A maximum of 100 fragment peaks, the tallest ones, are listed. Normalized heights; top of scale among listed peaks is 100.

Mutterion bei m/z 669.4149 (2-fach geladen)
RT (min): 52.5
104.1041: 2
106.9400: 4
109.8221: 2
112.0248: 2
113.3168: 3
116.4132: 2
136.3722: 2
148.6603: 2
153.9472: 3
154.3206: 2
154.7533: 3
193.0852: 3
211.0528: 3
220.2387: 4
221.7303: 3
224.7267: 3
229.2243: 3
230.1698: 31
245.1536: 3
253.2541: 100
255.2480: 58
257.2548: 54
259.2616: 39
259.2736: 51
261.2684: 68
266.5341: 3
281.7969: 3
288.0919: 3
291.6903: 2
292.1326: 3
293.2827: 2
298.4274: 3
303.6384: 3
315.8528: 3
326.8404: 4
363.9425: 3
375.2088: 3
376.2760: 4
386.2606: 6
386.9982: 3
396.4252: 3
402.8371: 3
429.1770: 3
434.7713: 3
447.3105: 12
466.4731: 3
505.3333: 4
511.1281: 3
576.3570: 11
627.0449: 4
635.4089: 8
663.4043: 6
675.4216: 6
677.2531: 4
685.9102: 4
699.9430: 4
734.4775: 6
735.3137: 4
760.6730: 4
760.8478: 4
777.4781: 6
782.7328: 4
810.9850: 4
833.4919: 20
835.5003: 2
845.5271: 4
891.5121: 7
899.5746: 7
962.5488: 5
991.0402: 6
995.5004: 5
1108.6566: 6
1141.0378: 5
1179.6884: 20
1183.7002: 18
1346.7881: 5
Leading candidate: FK[TMT6plex]GTVEAK[TMT6plex]
P(correct): 70%
Close rivals: something unlisted, probability 30%
What each peak is:
intact tag: 230.1698
y1: 376.2760
y2: 447.3105
b2: 505.3333
y3: 576.3570
a4: 635.4089
b4: 663.4043
y4: 675.4216
y6: 833.4919
b6: 891.5121
b7: 962.5488

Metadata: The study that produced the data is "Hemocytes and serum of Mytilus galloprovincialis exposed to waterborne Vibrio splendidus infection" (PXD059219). Species: Mytilus galloprovincialis. Conditions of this sample: run type: fraction series; material: hemocytes; tmt mix: 5 control and 5 Vibrio splendidus infected pools; fraction: high pH fraction 5. Digest: trypsin. Instrument of acquisition: LTQ Orbitrap Elite.